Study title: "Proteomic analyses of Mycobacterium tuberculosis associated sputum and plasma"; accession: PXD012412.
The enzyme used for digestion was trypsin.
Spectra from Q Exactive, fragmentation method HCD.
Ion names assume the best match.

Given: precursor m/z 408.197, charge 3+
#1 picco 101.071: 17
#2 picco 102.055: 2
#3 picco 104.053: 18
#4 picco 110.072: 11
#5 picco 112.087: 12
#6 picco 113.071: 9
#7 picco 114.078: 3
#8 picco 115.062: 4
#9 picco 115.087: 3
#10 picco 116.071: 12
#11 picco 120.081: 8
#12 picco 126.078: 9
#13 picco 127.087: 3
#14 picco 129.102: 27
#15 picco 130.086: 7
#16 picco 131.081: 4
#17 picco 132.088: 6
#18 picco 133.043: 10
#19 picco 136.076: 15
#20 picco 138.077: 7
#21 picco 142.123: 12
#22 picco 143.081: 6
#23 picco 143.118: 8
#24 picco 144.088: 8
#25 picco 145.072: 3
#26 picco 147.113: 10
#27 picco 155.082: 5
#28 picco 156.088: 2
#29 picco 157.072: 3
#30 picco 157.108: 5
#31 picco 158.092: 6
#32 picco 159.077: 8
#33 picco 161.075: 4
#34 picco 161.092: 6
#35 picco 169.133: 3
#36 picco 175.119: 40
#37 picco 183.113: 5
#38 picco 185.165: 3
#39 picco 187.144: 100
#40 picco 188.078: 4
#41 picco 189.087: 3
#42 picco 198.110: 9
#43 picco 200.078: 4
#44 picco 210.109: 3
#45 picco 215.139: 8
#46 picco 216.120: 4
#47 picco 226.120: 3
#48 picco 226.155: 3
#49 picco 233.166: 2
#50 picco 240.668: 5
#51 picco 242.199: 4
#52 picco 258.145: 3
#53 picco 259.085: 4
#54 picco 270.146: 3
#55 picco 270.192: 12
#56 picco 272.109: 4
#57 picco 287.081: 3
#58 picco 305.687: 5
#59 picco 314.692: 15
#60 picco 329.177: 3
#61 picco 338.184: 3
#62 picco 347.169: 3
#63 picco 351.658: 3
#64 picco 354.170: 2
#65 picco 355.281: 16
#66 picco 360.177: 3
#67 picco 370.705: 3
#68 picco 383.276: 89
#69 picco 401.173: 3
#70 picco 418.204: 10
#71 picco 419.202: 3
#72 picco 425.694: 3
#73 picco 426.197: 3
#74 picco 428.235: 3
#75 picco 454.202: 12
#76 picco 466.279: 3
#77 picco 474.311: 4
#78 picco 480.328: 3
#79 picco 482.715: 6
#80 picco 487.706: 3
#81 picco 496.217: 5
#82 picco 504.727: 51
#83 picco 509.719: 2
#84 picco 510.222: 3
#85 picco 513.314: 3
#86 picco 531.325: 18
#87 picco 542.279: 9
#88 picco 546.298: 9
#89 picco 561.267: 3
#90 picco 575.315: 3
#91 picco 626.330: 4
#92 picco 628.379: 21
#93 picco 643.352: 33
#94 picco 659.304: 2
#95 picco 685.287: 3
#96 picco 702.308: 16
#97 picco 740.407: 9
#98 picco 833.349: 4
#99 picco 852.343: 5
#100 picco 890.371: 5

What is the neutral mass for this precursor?
Applying (m/z − 1.00728) × 3 yields 1221.569 Da.

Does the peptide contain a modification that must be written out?
Yes, the peptide is modified: carbamidomethylation on C6.

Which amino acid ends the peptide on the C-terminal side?
R = arginine.

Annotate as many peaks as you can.
104.053 → immonium M
112.087 → immonium R-NH3
133.043 → immonium C(cam)
157.108 → y1-H2O
158.092 → y1-NH3
175.119 → y1
187.144 → a2
215.139 → b2
351.658 → y5-NH3++
425.694 → y6++
428.235 → y3-NH3
454.202 → y7++
496.217 → y8-NH3++
504.727 → y8++
542.279 → y4-NH3
561.267 → y9++
702.308 → y5-NH3
833.349 → y6-NH3
890.371 → y7-NH3

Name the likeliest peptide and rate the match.
TITGMC[+57.0215]NNRR (0.99)

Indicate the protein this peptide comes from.
Myeloperoxidase (MPO, P05164, Homo sapiens), residues 175 to 184.